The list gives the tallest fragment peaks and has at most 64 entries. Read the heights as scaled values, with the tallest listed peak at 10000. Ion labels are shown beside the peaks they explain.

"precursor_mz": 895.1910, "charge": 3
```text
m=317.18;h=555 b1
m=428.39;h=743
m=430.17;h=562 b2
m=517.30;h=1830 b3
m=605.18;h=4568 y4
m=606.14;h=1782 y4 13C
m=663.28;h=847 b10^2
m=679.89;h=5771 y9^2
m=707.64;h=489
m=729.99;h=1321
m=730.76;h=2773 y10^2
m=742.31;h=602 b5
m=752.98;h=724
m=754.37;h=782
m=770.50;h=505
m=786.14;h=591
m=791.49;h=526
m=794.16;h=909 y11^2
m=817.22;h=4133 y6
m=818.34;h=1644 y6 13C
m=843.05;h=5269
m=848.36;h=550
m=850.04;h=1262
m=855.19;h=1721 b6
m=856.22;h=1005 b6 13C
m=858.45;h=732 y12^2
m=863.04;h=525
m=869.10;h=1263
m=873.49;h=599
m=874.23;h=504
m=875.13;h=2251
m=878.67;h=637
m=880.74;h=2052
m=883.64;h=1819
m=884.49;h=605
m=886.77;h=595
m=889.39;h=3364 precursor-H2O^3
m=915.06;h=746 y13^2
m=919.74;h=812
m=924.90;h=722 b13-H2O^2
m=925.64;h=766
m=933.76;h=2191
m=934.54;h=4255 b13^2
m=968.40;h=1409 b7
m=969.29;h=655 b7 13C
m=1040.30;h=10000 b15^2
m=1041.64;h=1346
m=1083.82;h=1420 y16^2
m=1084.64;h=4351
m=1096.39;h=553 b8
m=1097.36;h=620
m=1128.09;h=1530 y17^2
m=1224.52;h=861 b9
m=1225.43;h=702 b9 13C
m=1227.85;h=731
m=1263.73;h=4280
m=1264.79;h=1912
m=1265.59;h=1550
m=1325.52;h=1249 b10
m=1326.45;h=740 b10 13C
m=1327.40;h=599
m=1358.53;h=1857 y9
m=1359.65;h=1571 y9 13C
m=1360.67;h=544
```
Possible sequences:
  [TMT6plex]-SLSPQLLQQTPSK[TMT6plex]PDGATK[TMT6plex] [very high]
Modifications: a TMT 6/10/11-plex tag on the N-terminus, a TMT 6/10/11-plex tag on K13 and a TMT 6/10/11-plex tag on K19; Explained intensity: 59%; Cleavages seen: 11 of 18; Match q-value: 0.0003; Protein: SH3 and multiple ankyrin repeat domains protein 2 (Shank2, Q80Z38); Precursor neutral mass: 2682.551 Da; Order not shown by the fragments: P4-Q5, P11-K13, P14-D15, G16-K19

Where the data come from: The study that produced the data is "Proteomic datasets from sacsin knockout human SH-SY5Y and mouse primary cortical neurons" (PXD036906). Taxon: Mus musculus. For digestion, trypsin was used. Fragmentation type: CID. Fragment tolerance: 0.5 m/z.